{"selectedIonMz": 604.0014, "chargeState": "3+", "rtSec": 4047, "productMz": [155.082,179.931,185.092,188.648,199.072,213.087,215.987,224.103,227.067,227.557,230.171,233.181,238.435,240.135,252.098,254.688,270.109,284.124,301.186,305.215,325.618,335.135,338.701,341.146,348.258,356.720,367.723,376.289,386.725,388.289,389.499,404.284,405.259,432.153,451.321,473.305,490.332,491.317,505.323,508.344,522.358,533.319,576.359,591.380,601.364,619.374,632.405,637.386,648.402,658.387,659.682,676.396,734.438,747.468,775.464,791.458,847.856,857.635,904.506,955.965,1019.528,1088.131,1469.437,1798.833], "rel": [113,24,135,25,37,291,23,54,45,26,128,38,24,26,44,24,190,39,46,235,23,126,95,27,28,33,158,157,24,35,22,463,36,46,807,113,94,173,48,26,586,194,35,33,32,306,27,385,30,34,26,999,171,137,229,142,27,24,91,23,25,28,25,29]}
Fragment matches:
ion	m/z
y1+	451.321
y2+	522.358
y3+	637.386
y4+	734.438
y4++	367.723
y5+	791.458
b1+	404.284
b2+	491.317
b3+	619.374
b4+	676.396
b5+	775.464
b6+	904.506
b7+	1019.528
b2-H2O+	473.305
b3-H2O+	601.364
b4-H2O+	658.387
a1+	376.289
a3+	591.380
a4+	648.402
a5+	747.468
int(GP)	155.082
int(PD-CO)	185.092
int(PD)	213.087
int(DGP)	270.109
int(PDA)	284.124
int(GPDA)	341.146
cleaved tag	305.215
Sequence: (tmtpro)-VSQGVEDGPDAK(tmtpro), probability 0.99
PTMs: a TMTpro tag on the N-terminus and a TMTpro tag on K12; Formula: C65[13C]14H130N16[15N]4O27; Error: +3.2 ppm; Bonds covered: 11 of 11; Observed mass: 1808.982 Da; Residues the ladder does not order: none

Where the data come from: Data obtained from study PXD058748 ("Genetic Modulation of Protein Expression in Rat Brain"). Taxonomy: Rattus norvegicus. Enzyme used for proteolysis: trypsin. Precursors were fragmented using HCD; instrument: Orbitrap Fusion.